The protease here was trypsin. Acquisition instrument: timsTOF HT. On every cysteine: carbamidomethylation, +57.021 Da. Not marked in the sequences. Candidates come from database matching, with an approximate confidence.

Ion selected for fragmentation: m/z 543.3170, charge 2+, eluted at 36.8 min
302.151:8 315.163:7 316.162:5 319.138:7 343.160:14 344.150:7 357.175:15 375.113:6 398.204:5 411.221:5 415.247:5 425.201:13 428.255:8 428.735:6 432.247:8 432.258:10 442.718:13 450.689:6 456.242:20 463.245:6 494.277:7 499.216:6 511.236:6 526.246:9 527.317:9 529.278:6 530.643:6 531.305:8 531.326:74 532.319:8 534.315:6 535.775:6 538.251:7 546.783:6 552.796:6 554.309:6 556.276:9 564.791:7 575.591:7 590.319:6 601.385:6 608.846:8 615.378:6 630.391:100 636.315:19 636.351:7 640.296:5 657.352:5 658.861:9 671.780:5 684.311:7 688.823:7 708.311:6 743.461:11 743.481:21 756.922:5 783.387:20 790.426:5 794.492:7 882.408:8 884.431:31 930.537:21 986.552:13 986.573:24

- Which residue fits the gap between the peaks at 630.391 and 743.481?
  The gap amounts to 113.090; the matching residue is leucine or isoleucine (L/I) at residue mass 113.084.

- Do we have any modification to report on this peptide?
  Modifications to report: none.

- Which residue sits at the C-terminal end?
  R = arginine.

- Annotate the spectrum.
    630.391 y6
  531.326 y5
  986.573 y10
  743.481 y7
  456.242 b5
  357.175 internal-GGEI
  343.160 b4
  432.258 y4
  428.255 y8-NH3²⁺
  534.315 p-H2O²⁺

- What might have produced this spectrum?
  VGGEIVVGSIR, near certain, 99%

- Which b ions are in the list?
  b4 and b5.

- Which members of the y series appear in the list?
  y4, y5, y6, y7 and y10.